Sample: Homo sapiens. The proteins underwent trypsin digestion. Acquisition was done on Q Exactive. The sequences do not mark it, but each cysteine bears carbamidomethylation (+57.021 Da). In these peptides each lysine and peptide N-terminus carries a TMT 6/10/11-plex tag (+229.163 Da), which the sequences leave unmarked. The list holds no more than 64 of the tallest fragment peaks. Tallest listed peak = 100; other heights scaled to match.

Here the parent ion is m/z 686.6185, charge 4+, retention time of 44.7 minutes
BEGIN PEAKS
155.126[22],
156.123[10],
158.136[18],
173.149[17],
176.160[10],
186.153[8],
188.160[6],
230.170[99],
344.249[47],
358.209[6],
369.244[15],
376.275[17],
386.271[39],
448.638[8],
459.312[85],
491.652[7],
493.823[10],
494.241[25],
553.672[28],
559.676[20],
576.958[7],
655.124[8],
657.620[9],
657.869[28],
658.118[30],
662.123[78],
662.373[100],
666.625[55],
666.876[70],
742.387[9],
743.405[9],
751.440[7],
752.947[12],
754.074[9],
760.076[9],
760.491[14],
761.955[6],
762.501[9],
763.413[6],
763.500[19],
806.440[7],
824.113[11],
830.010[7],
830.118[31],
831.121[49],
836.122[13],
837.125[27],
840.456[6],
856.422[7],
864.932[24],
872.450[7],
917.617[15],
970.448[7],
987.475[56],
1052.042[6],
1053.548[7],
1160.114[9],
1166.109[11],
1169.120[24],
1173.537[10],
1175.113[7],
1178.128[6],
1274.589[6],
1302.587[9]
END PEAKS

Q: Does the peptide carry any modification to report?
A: Yes, it has phosphorylation on S11.

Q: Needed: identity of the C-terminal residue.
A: K, lysine.

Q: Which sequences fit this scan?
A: RPMEEDGEEKS(ph)PSKK (confidence 99%)

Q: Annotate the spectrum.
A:
whole tag 230.170
y1 376.275
b1 386.271
y4++ 459.312
y5-H3PO4++ 493.823
b6++ 494.241
precursor-H3PO4++++ 662.123
precursor-H3PO4++++ isotope 662.373
b4 743.405
y9-H3PO4++ 830.010
b11-H3PO4++ 864.932
b5 872.450
y4 917.617
b6-NH3 970.448
b6 987.475
b8 1173.537
a9 1274.589
b9 1302.587

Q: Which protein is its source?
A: Interleukin enhancer-binding factor 3 (ILF3, Q12906), residues 372 to 386.

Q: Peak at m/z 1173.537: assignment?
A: m/z 1173.537 represents b8, namely the first 8 residues (RPMEEDGE), charge 1+.

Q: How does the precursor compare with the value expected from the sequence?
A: The calculated m/z comes out at 686.6181, for an error of +0.5 ppm.